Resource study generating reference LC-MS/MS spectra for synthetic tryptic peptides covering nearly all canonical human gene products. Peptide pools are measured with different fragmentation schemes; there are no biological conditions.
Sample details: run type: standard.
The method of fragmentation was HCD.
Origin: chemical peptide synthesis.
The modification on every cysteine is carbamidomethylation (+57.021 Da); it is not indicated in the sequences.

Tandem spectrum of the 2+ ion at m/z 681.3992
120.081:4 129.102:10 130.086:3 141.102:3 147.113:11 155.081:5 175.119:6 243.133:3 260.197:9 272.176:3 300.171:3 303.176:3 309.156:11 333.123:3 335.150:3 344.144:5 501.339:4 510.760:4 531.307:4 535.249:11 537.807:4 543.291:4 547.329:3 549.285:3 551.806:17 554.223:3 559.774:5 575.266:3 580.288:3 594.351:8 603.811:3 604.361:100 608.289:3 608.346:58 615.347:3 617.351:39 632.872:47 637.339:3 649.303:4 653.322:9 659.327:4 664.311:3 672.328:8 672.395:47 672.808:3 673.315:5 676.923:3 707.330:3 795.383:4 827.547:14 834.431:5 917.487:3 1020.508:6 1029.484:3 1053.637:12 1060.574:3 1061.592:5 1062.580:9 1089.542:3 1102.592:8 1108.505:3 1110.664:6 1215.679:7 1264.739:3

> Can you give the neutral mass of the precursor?
(m/z − 1.00728) × 2 = 1360.784 Da.

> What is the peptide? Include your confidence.
PGPGPEGLRQLLK
Match probability: 99%
Other possibilities: nothing close

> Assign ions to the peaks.
y1 (147.113), y2 (260.197), y4 (501.339), y7 (827.547), y9 (1053.637), y10 (1110.664), y11²⁺ (604.361), y12 (1264.739), y12²⁺ (632.872), b2 (155.081), b4 (309.156), b6 (535.249), b11 (1102.592), b11²⁺ (551.806), b12 (1215.679), b12²⁺ (608.346), y1-H2O (129.102), y1-NH3 (130.086), b11-NH3²⁺ (543.291), p-H2O²⁺ (672.395)

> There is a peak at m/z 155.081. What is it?
The signal at m/z 155.081 is annotated b2: the first 2 residues (PG), charge 1+.